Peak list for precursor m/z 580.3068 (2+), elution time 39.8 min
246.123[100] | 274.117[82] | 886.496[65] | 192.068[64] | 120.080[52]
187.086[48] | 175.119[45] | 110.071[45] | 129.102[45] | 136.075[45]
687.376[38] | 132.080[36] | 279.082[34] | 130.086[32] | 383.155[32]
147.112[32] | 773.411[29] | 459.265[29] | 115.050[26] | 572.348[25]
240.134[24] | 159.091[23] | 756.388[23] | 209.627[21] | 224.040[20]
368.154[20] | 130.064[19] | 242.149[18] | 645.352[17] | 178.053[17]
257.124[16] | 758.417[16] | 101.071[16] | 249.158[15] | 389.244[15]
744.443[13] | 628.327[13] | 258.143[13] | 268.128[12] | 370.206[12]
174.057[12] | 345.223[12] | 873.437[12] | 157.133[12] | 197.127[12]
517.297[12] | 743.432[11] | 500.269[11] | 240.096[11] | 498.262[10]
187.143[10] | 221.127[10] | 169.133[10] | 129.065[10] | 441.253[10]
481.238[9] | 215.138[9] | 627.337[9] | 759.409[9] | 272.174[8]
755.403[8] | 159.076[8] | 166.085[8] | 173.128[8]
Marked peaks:
m/z 101.071: immonium Q
m/z 129.102: y1-H2O
m/z 130.086: y1-NH3
m/z 147.112: y1
m/z 159.091: immonium W
m/z 246.123: a2
m/z 258.143: y2-H2O
m/z 274.117: b2
m/z 370.206: int LQQ
m/z 498.262: int LQQQ
m/z 500.269: y4-NH3
m/z 517.297: y4
m/z 628.327: y5-NH3
m/z 645.352: y5
m/z 755.403: y6-H2O
m/z 756.388: y6-NH3
m/z 773.411: y6
m/z 886.496: y7
Interpretation: SWLQQQLEK, probability 99%
Elemental formula: C52H82N14O16
Monoisotopic mass: 1158.6033 Da
Precursor mass error: -3.7 ppm
Share of listed intensity explained: 37%
Backbone bonds with an ion: 5 of 8
Neutral mass: 1158.599 Da

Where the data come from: Proteolysis: trypsin. Mass spectrometer used: Q Exactive HF.